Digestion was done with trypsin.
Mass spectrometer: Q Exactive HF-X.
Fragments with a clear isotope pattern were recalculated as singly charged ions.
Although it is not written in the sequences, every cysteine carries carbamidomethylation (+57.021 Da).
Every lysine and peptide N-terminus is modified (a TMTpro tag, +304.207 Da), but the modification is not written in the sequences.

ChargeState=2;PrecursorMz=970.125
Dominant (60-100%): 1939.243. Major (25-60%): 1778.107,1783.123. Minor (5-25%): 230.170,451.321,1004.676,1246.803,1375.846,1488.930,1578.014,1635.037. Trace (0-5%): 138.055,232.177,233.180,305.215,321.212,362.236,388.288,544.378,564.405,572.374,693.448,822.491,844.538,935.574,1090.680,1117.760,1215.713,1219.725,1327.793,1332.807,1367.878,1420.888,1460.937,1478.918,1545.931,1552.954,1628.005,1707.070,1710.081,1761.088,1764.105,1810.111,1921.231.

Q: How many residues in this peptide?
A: 9 residues.

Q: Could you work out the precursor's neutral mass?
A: Neutral mass = 2 × (m/z − 1.00728) = 1938.235 Da.

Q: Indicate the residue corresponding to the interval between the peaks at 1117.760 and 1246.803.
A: The gap comes to 129.043. The residue that fits is glutamate (E), residue mass 129.043.

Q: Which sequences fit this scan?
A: GPIKLEEIK (99%)

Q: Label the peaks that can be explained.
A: 451.321 is y1; 564.405 is y2; 693.448 is y3; 822.491 is y4; 935.574 is y5; 1367.878 is y6; 1578.014 is y8; 362.236 is b1; 572.374 is b3; 1004.676 is b4; 1117.760 is b5; 1246.803 is b6; 1375.846 is b7; 1488.930 is b8; 544.378 is a3; 1460.937 is a8; 1939.243 is precursor; 305.215 is cleaved tag